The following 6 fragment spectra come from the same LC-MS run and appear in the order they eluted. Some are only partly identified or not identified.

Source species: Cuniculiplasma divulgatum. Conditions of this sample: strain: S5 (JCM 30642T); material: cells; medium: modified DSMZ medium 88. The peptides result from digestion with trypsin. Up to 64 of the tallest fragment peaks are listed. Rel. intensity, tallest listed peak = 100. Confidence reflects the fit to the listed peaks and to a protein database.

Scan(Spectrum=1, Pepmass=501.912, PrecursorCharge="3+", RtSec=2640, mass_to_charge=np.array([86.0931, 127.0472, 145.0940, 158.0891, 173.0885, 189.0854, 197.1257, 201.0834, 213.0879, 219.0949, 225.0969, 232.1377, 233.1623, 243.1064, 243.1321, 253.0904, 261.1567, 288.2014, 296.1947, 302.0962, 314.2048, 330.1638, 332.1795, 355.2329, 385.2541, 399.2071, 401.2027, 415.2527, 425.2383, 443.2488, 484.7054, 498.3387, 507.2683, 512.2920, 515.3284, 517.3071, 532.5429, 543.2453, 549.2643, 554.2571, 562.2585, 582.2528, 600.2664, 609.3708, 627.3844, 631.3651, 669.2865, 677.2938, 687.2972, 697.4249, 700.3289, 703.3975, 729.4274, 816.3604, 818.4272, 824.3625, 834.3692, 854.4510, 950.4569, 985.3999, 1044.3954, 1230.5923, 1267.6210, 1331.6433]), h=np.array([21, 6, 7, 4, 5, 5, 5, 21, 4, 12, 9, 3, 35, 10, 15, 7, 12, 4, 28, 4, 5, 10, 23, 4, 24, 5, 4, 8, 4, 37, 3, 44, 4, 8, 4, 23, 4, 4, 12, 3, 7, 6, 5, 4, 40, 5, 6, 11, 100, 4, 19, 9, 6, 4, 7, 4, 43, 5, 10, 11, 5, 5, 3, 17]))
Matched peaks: 399.2071 [y3 +SHR], 512.2920 [y4 +I], 854.4510 [y7 +ENV], 1230.5923 [y11], 1331.6433 [y12 +T]
Leading candidate: TATSASMENVISHR, strong, 90%
Stretches of unproven order: T1-A2, S4-M7, E8-V10, S12-R14

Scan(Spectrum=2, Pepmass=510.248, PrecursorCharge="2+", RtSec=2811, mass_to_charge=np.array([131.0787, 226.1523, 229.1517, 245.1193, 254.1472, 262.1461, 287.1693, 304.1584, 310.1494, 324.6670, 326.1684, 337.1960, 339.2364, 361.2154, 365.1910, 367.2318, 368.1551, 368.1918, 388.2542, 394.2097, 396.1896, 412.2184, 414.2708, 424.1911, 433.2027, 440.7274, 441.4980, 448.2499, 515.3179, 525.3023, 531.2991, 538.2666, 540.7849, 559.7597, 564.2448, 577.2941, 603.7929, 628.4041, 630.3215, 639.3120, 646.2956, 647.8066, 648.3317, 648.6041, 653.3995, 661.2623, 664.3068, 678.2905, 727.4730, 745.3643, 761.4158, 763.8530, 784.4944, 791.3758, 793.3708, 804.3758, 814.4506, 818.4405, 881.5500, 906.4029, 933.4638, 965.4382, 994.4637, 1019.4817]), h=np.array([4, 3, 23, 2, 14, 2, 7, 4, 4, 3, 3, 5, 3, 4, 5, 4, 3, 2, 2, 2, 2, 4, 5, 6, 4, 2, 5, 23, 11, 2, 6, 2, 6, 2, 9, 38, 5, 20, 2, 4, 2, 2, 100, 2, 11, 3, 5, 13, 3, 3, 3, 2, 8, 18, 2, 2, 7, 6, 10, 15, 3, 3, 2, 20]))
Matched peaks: 304.1584 [y2 +ER], 433.2027 [y3 +E], 564.2448 [y4 +M], 678.2905 [y5 +N], 791.3758 [y6 +L], 396.1896 [y6 2+], 906.4029 [y7 +D], 661.2623 [y5-NH3], 1019.4817 [prec]
Leading candidate: LDLNMEER, strong, 90%
Stretches of unproven order: E7-R8

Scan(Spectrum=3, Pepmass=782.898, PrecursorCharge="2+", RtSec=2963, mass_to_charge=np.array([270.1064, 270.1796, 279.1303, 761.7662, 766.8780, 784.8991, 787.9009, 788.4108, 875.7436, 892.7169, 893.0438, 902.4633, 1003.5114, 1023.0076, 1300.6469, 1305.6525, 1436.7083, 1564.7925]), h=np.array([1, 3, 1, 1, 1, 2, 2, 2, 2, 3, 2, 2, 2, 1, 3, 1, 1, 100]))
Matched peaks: 1305.6525 [y13], 1436.7083 [y14 +M], 1564.7925 [prec]
Leading candidate: KMTTAAEDVLATADK, weak, 60%

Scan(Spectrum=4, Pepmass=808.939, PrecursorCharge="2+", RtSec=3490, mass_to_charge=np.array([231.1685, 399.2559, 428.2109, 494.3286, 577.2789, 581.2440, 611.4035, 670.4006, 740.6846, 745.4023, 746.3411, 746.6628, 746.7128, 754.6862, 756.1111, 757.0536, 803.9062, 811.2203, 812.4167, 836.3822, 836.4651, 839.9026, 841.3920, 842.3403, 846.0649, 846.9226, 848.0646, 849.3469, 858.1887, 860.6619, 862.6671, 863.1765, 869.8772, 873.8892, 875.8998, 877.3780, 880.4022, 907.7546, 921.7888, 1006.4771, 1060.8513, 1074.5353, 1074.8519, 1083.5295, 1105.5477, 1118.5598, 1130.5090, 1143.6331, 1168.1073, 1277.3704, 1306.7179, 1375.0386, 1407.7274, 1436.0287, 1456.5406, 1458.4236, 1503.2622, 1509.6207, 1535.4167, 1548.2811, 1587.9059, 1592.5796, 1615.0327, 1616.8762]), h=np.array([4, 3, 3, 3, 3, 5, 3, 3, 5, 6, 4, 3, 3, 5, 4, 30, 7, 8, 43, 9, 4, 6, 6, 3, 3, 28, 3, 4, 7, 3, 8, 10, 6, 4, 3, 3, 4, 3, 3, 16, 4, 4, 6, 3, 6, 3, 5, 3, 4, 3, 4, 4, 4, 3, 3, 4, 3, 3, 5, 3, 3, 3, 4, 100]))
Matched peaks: 577.2789 [y5], 1006.4771 [y10], 1105.5477 [y11 +V], 399.2559 [b4], 611.4035 [b6 +IV], 494.3286 [b5-H2O]
Leading candidate: VIVSIVGIGDSEEATK, strong, 90%
Stretches of unproven order: V1-S4, G7-S11, E12-K16

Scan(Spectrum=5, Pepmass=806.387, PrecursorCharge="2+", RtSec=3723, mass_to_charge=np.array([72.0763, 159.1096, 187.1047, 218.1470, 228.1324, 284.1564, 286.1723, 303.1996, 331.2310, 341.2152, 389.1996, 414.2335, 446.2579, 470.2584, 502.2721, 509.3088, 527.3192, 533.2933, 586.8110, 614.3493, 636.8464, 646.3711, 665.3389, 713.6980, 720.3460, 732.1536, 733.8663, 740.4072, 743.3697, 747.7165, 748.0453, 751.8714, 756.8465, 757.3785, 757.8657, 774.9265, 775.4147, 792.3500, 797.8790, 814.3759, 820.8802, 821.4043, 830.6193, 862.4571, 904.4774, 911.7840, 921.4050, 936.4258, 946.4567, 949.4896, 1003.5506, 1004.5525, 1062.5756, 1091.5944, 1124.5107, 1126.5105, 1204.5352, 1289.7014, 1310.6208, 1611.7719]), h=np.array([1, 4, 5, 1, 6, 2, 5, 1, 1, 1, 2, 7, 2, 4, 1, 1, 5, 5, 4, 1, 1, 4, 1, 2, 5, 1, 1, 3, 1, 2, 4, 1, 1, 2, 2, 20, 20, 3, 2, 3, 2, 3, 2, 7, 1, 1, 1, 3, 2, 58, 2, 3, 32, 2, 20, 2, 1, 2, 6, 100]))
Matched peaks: 720.3460 [y5], 821.4043 [y6 +T], 936.4258 [y7 +D], 1124.5107 [y9 +TS], 1310.6208 [y11 +SV], 389.1996 [b4], 284.1564 [b3-H2O], 470.2584 [b5-H2O], 797.8790 [prec-NH3 2+], 1611.7719 [prec]
Leading candidate: STLSVTSDTPDFWR, strong, 90%
Stretches of unproven order: S1-L3, T6-S7, P10-R14

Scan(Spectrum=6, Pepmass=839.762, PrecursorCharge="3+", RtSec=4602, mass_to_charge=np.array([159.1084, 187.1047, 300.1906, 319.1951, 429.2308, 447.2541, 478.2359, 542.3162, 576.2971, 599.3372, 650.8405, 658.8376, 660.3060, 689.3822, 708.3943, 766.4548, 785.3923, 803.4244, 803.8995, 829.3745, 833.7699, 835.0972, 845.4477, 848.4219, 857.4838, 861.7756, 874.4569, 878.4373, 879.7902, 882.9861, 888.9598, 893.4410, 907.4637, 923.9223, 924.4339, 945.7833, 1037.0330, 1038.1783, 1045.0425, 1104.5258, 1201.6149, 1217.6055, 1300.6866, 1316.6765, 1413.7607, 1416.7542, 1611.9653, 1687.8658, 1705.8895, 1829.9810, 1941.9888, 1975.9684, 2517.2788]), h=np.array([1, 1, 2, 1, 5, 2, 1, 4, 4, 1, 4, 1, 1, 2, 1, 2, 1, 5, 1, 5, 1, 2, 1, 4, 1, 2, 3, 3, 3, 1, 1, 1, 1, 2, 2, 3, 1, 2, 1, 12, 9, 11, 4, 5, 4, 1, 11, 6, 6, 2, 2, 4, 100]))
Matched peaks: 319.1951 [y3 +TAK], 447.2541 [y4 +Q], 576.2971 [y5 +E], 689.3822 [y6 +L], 803.4244 [y7 +N], 874.4569 [y8 +A], 1104.5258 [y10 +DD], 1217.6055 [y11 +L], 1316.6765 [y12 +V], 658.8376 [y12 2+], 1975.9684 [y19], 1045.0425 [y20 2+ +L], 187.1047 [b2 +SV], 300.1906 [b3 +L], 429.2308 [b4 +E], 542.3162 [b5 +L], 599.3372 [b6 +G], 1201.6149 [b12], 1300.6866 [b13 +V], 1413.7607 [b14 +L], 1941.9888 [b19], 833.7699 [prec-H2O 3+], 2517.2788 [prec]
Leading candidate: SVLELGGSDPFVVLDDANLEQTAK, very strong, 99%
Stretches of unproven order: S1-V2, G7-V12, T22-K24